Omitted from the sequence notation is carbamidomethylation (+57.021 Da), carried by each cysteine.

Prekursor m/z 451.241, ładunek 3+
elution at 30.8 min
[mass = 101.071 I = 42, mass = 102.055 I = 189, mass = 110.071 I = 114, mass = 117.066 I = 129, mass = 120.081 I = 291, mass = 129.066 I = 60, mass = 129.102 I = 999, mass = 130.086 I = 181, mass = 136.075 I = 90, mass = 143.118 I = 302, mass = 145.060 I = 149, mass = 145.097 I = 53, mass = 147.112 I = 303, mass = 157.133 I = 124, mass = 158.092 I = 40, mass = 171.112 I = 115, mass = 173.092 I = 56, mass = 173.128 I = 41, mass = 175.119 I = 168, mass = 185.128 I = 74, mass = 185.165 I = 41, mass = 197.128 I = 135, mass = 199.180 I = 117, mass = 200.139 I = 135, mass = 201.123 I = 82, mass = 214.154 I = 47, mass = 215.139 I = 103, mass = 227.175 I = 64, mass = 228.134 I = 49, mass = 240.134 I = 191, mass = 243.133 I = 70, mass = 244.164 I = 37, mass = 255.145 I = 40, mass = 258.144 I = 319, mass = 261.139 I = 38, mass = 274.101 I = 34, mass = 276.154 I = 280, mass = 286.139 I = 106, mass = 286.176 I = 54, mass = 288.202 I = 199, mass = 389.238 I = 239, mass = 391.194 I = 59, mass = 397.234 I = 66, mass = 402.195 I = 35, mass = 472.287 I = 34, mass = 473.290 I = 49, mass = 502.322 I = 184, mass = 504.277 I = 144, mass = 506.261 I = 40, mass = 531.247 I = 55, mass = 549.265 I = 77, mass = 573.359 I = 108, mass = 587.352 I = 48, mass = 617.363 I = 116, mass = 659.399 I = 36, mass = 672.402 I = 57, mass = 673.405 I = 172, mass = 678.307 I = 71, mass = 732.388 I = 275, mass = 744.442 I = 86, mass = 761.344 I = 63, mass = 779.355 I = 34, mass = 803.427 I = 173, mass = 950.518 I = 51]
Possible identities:
* SGEKFETALIEK (99%)
Elemental formula: C60H98N14O21 | Intensity explained: 48% | From protein: Translation elongation factor KOW-like domain-containing protein (PTTT1_LOCUS33227, A0A8J9X6R6) | Location: 96-107 | Species: Phaeodactylum tricornutum | Neutral mass: 1350.701 Da | Residues whose order the peaks leave open: S1-G2
Ions assigned:
Imm-E	102.055
a2	117.066
Imm-F	120.081
y1-H2O	129.102
y1-NH3	130.086
b2	145.060
y1	147.112
y2-H2O	258.144
b3	274.101
y2	276.154
internal TAL	286.176
y3	389.238
b4	402.195
y4	502.322
internal KFET	506.261
b5	549.265
y5	573.359
b6	678.307
b7-H2O	761.344
b7	779.355
y8	950.518

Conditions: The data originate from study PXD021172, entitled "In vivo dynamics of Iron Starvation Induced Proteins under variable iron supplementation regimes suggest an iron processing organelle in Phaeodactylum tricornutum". The specimen is from Phaeodactylum tricornutum. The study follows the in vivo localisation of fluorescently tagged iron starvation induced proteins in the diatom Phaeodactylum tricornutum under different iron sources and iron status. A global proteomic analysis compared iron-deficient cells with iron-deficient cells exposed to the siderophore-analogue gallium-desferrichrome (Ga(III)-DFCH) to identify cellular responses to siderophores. Recorded for this sample: material: cells. The protease here was trypsin. The mass spectrometer was Q Exactive Plus.